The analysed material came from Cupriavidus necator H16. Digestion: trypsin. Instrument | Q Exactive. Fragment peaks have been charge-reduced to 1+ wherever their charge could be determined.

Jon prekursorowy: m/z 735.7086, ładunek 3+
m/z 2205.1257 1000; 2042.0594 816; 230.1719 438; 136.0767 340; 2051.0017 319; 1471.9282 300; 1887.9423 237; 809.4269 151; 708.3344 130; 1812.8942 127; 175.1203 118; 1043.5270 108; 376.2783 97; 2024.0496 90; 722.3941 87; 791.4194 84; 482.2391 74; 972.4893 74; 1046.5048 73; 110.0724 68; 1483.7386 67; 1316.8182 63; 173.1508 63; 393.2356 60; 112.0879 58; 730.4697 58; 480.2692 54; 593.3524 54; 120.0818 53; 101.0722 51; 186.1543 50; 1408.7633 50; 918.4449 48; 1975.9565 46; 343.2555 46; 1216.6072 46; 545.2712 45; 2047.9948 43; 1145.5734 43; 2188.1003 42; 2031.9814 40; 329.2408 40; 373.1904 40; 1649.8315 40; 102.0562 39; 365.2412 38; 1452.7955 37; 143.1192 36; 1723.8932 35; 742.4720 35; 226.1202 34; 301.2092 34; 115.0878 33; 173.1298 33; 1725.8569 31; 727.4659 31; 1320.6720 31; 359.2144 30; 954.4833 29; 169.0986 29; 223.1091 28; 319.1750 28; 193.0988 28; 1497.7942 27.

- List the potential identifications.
  (tmt)-YSIESYAVQARPEGSRY [confident]

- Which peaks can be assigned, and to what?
  Q immonium (101.0722), E immonium (102.0562), R-NH3 immonium (112.0879), Y immonium (136.0767), tag ion (230.1719), a1 (365.2412), b1 (393.2356), b2 (480.2692), y4 (482.2391), b3 (593.3524), y6 (708.3344), b4 (722.3941), b5-H2O (791.4194), b5 (809.4269), y8-NH3 (918.4449), b6-H2O (954.4833), b6 (972.4893), b7 (1043.5270), y9-NH3 (1046.5048), y10-NH3 (1145.5734), y11-NH3 (1216.6072), y13 (1483.7386), b11 (1497.7942), b13 (1723.8932), y15 (1725.8569), y16 (1812.8942), b16 (2024.0496), prec (2205.1257)

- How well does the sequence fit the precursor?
  That is an error of -1.1 ppm, since the calculated m/z is 735.7094.

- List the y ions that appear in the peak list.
  y4, y6, y13, y15 and y16.

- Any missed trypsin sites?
  1, C-terminal to R16.